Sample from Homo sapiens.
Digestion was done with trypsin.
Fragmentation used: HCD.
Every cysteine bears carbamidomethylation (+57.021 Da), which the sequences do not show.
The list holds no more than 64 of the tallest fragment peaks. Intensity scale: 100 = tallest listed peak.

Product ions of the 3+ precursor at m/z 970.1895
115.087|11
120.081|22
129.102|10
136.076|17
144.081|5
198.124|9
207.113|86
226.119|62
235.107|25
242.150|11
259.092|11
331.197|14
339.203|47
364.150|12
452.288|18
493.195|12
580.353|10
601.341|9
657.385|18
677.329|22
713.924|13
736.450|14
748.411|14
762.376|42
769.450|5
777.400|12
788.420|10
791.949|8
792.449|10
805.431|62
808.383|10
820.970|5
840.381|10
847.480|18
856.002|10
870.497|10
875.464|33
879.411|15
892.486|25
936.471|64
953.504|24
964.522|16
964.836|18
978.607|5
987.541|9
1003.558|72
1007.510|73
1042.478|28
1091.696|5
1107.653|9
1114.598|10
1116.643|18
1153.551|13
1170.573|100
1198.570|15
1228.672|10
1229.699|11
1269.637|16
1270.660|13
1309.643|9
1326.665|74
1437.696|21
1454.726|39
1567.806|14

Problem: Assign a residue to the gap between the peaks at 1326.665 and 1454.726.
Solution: The spacing comes out at 128.061. That corresponds to glutamine (Q), residue mass 128.059.

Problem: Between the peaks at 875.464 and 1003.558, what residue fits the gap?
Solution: The gap comes to 128.094. The residue that fits is lysine (K), residue mass 128.095.

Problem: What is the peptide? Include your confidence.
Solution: SFEELRLKPQLLQGVYAMGFNRPSK
Estimated confidence: confident

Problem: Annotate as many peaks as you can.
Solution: 120.081 F immonium; 129.102 y1-H2O+; 136.076 Y immonium; 198.124 int(PQ-CO); 207.113 a2+; 226.119 int(PQ); 235.107 b2+; 242.150 int(QL); 259.092 int(EE); 331.197 y3+; 339.203 int(PQL); 364.150 b3+; 452.288 int(PQLL); 493.195 b4+; 601.341 y5+; 748.411 y6+; 762.376 b6+; 791.949 b13++; 792.449 b13++ iso1; 805.431 y7+; 875.464 b7+; 936.471 y8+; 953.504 y17++; 964.522 prec-NH3+++; 1003.558 b8+; 1007.510 y9+; 1153.551 y10-NH3+; 1170.573 y10+; 1228.672 b10+; 1269.637 y11+; 1309.643 y12-NH3+; 1326.665 y12+; 1437.696 y13-NH3+; 1454.726 y13+; 1567.806 y14+

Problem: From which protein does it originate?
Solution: ATP-dependent RNA helicase DDX19A (DDX19A, Q9NUU7), residues 92 to 116; the same sequence is also encoded elsewhere (other genes: 1).